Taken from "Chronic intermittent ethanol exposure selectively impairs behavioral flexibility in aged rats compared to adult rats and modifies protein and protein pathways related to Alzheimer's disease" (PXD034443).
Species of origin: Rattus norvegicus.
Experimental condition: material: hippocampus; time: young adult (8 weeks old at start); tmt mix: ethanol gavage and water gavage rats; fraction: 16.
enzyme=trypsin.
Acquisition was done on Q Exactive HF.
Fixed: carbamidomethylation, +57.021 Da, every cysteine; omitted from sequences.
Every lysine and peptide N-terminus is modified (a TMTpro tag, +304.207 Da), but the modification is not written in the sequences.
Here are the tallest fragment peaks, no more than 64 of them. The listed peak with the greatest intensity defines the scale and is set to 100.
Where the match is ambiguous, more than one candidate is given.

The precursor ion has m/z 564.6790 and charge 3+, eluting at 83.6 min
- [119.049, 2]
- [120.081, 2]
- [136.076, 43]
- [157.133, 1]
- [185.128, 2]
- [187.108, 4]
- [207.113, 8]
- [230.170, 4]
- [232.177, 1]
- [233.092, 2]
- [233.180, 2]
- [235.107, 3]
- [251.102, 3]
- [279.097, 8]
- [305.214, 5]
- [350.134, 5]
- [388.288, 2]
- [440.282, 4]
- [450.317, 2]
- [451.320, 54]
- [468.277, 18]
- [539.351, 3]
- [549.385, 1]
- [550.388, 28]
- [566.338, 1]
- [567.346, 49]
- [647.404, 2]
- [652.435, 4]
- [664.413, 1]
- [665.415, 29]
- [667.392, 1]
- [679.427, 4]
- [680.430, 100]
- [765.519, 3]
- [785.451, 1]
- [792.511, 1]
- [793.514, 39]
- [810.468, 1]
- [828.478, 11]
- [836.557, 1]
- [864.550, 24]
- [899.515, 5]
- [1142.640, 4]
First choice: YVLLAYDVK (almost certain, 99%)
Formula: C69[13C]14H132N12[15N]4O20; Error: -0.2 ppm; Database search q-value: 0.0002; Order not shown by the fragments: none
Annotated peaks:
y1 451.320
y2 550.388
y3 665.415
y4 828.478
y5 899.515
b1 468.277
b2 567.346
b3 680.430
b4 793.514
b5 864.550
b7 1142.640
y3-H2O 647.404
y4-H2O 810.468
a1 440.282
a2 539.351
a3 652.435
a4 765.519
a5 836.557
internal LA-CO 157.133
internal LA 185.128
internal AY-CO 207.113
internal AY 235.107
internal YD-CO 251.102
internal YD 279.097
internal AYD 350.134
immonium Y 136.076
whole tag 305.214